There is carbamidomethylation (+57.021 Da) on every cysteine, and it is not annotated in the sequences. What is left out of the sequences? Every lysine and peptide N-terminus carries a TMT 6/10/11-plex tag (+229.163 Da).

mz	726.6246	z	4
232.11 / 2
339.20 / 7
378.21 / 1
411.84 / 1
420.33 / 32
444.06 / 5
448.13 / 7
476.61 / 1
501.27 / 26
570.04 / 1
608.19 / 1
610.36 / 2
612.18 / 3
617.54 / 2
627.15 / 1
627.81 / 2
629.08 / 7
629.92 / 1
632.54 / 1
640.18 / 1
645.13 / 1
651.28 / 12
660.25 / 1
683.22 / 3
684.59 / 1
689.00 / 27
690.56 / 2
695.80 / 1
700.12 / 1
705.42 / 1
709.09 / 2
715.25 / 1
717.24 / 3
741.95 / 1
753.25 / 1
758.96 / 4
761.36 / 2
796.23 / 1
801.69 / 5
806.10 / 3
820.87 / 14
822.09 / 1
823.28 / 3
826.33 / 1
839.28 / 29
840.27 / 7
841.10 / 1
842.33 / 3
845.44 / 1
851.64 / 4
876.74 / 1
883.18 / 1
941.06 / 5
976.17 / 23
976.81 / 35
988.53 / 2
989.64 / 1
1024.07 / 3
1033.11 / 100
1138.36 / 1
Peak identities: y2 +GR 232.11, y4 +PD 444.06, y5 +G 501.27, y6 +Q 629.08, y8 +PL 839.28, y8^2 420.33, b14^2 941.06, b15^2 +A 976.81, b16^2 +L 1033.11, y6-NH3 612.18, b16-H2O^2 1024.07, y6 iso1 629.92, y8 iso1 840.27
Top hit: SFSMQDLTLIRDEDALPLQGPDGR (prob. 99%)
PTMs: only the fixed ones; Calculated monoisotopic mass: 2902.4698 Da; Error: -0.2 ppm; Bond coverage: 7 of 23; Protein's organism: Mus musculus; Residues the ladder does not order: S1-D14, P17-L18, P21-D22, G23-R24

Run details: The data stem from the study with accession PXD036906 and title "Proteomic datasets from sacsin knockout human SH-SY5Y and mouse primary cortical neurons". In terms of species, the sample is from Mus musculus. The digestion used trypsin. Ions fragmented via CID. Fragments were measured at unit resolution, so match them within 0.5 m/z.